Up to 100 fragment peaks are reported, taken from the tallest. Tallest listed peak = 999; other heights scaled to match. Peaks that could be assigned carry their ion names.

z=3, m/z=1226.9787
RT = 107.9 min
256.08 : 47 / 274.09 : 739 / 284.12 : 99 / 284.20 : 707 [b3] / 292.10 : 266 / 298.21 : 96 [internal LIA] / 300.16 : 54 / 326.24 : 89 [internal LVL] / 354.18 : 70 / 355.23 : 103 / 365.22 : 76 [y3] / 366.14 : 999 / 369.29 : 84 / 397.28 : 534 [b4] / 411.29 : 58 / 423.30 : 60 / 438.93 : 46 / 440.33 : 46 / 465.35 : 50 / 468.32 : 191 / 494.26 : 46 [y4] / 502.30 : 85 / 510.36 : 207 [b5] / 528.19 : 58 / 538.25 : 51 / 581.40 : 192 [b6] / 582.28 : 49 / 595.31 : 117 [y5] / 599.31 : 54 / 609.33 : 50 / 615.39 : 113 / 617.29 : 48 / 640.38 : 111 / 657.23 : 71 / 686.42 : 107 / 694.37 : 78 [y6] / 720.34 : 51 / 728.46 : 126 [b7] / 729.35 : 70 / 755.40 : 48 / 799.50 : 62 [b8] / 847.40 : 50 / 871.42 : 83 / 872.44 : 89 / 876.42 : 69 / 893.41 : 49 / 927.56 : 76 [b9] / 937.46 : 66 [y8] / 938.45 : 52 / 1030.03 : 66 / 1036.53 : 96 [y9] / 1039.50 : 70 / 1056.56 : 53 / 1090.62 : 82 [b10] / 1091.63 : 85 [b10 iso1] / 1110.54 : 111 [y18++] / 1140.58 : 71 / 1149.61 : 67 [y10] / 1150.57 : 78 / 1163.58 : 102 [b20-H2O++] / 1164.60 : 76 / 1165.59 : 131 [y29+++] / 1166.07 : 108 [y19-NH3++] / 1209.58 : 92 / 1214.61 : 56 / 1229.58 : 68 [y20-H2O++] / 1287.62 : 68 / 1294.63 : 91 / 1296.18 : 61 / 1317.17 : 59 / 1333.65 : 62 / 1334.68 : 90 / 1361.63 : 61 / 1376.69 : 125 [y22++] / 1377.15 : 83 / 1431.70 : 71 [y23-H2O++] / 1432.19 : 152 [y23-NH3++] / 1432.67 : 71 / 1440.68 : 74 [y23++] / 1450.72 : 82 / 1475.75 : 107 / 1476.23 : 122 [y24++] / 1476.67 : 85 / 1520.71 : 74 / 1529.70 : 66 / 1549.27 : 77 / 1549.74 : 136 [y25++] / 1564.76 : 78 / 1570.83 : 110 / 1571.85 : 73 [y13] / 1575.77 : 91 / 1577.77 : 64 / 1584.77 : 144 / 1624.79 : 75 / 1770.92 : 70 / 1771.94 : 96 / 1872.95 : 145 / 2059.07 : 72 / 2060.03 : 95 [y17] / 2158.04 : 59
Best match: ALVLIAFAQYLQQC(+57.02)PFEDHVK(+58.01)LVNEVTEFAK
Estimated probability: 35%
Neutral mass: 3677.914 Da

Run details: This one is from Homo sapiens. Conditions of this sample: material: wound fluid; clinical group: fingertip amputation wound; treatment: silicone finger cap. The digesting enzyme was trypsin. The mass spectrometer used for acquisition was Q Exactive HF.